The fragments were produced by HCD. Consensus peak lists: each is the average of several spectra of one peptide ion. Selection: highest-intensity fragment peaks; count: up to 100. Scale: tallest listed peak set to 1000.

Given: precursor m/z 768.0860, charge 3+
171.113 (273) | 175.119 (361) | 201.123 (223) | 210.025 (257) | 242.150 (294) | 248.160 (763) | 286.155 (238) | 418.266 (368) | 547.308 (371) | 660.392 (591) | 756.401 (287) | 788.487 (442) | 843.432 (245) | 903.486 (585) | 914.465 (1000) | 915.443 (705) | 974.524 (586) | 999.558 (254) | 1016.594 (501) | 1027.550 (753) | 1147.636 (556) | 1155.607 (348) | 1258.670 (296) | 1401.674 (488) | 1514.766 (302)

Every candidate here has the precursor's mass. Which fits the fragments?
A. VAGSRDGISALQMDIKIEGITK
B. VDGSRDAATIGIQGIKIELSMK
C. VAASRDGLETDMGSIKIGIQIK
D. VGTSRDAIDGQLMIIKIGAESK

VAGSRDGISALQMDIKIEGITK (A).

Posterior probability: 0.99
Fragment matches: 171.113: b2 | 201.123: y4-NH3++ | 242.150: internal LQ | 248.160: y2 | 418.266: y4 | 547.308: y5 | 660.392: y6 | 756.401: b8 | 788.487: y7 | 843.432: b9 | 914.465: b10 | 999.558: a11 | 1016.594: y9 | 1027.550: b11 | 1147.636: y10 | 1155.607: b12 | 1258.670: y11-NH3 | 1401.674: b14 | 1514.766: b15